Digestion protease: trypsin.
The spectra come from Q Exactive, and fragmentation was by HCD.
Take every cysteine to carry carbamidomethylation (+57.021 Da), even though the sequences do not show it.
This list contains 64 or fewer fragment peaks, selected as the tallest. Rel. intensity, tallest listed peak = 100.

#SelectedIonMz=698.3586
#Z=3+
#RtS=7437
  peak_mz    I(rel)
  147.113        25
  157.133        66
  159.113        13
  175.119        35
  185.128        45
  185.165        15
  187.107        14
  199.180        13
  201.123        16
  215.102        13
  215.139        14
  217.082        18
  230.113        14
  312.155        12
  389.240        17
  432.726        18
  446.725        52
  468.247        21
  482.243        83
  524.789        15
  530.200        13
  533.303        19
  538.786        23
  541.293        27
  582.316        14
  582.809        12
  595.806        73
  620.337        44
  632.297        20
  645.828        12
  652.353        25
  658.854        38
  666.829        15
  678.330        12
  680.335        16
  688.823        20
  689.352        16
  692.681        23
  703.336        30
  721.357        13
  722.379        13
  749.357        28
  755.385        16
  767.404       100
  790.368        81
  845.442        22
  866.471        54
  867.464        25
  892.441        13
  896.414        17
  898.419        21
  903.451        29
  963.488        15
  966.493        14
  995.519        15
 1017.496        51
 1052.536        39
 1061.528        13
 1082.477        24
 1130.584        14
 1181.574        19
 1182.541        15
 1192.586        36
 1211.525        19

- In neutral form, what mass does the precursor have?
  2092.054 Da [(m/z − 1.00728) × 3].

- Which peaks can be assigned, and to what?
  175.12 [y1]; 632.30 [y5]; 703.34 [y6]; 790.37 [y7]; 903.45 [y8]; 1017.50 [y9]; 1130.58 [y10]; 755.39 [b6]; 892.44 [b7]; 446.73 [b7(2+)]; 963.49 [b8]; 482.24 [b8(2+)]; 538.79 [b9(2+)]; 595.81 [b10(2+)]; 652.35 [b11(2+)]; 845.44 [b15(2+)]; 722.38 [b13-18(2+)]; 692.68 [prec-17(3+)]

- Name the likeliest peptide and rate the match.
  {"WSERPVHAINISAVENDR": "99%"}